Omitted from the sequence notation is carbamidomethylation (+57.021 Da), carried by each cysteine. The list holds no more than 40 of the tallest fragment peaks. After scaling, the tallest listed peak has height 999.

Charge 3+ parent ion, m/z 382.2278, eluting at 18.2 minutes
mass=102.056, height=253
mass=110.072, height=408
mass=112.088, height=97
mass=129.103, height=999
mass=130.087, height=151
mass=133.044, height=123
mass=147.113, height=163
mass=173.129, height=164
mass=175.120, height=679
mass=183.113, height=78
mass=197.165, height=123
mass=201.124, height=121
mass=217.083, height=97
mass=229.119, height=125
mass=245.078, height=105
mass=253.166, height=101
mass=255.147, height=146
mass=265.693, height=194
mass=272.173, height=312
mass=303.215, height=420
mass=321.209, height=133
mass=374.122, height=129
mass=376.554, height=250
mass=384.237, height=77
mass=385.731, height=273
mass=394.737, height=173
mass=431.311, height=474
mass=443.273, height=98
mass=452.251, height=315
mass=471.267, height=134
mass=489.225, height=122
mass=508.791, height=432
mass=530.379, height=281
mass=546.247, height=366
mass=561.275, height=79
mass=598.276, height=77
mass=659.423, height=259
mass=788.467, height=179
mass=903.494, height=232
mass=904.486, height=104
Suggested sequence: KLDEEVKKR - 99%
PTMs: none
Elemental formula: C49H89N15O16
Share of listed intensity explained: 59%
Protein match: Cingulin (CGN, Q9P2M7)
Residues: 374-382
Organism: Homo sapiens
Neutral mass: 1143.662 Da
Order not fixed by the main ion series: none
What each peak is:
y1: 175.120
y2: 303.215
y3: 431.311
y4: 530.379
y4^2+: 265.693
y5: 659.423
y6: 788.467
y6^2+: 394.737
y7: 903.494
y7^2+: 452.251
y8^2+: 508.791
y5-H2O^2+: 321.209
y6-H2O^2+: 385.731
b5-NH3: 598.276
precursor-NH3^3+: 376.554
internal-LD-CO: 201.124
internal-DE-CO: 217.083
internal-LD: 229.119
internal-DE: 245.078
internal-DEE: 374.122
imm E: 102.056
imm R-NH3: 112.088

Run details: The origin of the sample is Homo sapiens. The sample: material: cell line; strain: OVCA433. The proteins underwent trypsin digestion. Fragmentation was carried out by HCD.